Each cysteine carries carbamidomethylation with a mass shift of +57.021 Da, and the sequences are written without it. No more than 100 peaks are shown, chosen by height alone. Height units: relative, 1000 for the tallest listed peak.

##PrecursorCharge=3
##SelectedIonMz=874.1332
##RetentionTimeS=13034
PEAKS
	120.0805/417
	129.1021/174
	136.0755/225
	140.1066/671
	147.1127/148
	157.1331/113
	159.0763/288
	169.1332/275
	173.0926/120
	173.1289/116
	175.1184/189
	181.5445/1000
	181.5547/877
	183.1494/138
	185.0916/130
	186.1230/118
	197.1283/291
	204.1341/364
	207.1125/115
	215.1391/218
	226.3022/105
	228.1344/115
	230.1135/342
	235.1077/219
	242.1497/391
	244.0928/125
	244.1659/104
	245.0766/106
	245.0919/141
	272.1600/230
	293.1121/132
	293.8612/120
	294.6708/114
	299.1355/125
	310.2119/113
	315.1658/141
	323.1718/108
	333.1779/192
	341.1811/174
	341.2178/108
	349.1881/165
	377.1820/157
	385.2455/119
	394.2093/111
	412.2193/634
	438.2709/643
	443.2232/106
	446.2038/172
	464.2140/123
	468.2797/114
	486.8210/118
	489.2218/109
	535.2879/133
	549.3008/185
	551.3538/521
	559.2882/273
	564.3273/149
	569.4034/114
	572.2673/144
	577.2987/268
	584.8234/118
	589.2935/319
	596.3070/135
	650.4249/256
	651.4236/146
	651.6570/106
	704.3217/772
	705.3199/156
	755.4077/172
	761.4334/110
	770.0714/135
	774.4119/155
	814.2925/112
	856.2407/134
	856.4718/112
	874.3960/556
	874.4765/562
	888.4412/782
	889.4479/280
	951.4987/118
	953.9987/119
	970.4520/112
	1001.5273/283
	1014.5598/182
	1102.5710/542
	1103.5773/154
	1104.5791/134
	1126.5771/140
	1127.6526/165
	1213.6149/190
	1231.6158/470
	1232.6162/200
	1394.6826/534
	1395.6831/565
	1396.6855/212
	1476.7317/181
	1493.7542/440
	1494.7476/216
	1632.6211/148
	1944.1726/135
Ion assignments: 147.1127: y1; 204.1341: y2; 333.1779: y3; 589.2935: y5; 704.3217: y6; 888.4412: y7; 1001.5273: y8; 1102.5710: y9; 1231.6158: y10; 1394.6826: y11; 1493.7542: y12; 159.0763: b2; 230.1135: b3; 377.1820: b4; 464.2140: b5; 577.2987: b6; 1014.5598: b10; 1127.6526: b11; 129.1021: y1-H2O; 186.1230: y2-H2O; 315.1658: y3-H2O; 443.2232: y4-H2O; 572.2673: y5-NH3; 1213.6149: y10-H2O; 1476.7317: y12-NH3; 446.2038: b5-H2O; 559.2882: b6-H2O; 755.4077: b8-H2O; 349.1881: a4; 549.3008: a6; 310.2119: internal IPV; 341.2178: internal VIQ; 438.2709: internal PVIQ; 551.3538: internal PVIQI; 650.4249: internal PVIQIV; 120.0805: immonium F; 136.0755: immonium Y; 651.4236: internal PVIQIV iso1; 705.3199: y6 iso1; 889.4479: y7 iso1; 1103.5773: y9 iso1; 1104.5791: y9 iso2; 1232.6162: y10 iso1; 1395.6831: y11 iso1; 1396.6855: y11 iso2; 1494.7476: y12 iso1
Best candidate: TGAFSIPVIQIVYETLK[Propionyl]DQQEGK
Assignment confidence: 90%
Lower-ranked matches: nothing close
Mods: propionylation on K17
Share of listed intensity explained: 53%
Bonds covered: 17 of 22
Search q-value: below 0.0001
Observed mass: 2619.378 Da
Residues the ladder does not order: T1-G2, P7-Q10

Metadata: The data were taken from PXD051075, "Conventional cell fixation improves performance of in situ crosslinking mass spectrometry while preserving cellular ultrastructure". The study covers Escherichia coli and Homo sapiens. Conditions of this sample: strain: A549; material: cells; treatment: 4% formaldehyde fixation; dose: 1 mM labeling reagent; time: 30 min labeling; medium: Ham's F-12K with 10% FBS. Digestion enzyme: trypsin. Recorded with HCD fragmentation (instrument: Orbitrap Eclipse).